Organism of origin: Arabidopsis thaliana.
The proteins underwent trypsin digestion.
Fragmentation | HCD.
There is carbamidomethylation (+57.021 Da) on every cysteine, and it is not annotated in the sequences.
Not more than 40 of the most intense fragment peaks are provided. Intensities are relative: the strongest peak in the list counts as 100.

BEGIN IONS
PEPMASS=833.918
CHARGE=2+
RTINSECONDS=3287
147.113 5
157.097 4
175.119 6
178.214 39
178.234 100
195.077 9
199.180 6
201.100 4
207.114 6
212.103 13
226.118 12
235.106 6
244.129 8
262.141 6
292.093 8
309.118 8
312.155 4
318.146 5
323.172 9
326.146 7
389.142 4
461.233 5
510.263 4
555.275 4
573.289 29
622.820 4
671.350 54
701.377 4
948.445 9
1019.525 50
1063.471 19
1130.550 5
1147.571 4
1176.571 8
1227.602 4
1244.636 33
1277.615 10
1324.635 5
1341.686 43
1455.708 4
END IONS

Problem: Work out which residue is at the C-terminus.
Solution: Arginine (R)

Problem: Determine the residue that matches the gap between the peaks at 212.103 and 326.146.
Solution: The gap comes to 114.043. The residue that fits is asparagine (N), residue mass 114.043.

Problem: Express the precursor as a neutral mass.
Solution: The expression (m/z − 1.00728) × 2 evaluates to 1665.821 Da.

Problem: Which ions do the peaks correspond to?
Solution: 175.119 = y1 +R | 1019.525 = y8 | 510.263 = y8(2+) | 1147.571 = y9 +Q | 1244.636 = y10 +P | 622.820 = y10(2+) | 1341.686 = y11 +P | 671.350 = y11(2+) | 1455.708 = y12 +N | 212.103 = b2 +NP | 326.146 = b3 +N | 1277.615 = b11 | 1130.550 = y9-NH3 | 1227.602 = y10-NH3 | 195.077 = b2-NH3 | 309.118 = b3-NH3 | 226.118 = int PQ | 323.172 = int PPQ

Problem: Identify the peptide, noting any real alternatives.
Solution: NPNPPQPQQYLQSR
Reliability: near certain, 99%
Likely interfering peptide: GVSFTIDCSKPVDDK, 2+, precursor 834.40. Ions: 147.113 = y1 | 157.097 = b2 | 244.129 = b3 | 262.141 = y2 | 573.289 = y5 | 701.377 = y6 | 948.445 = y8 | 1063.471 = y9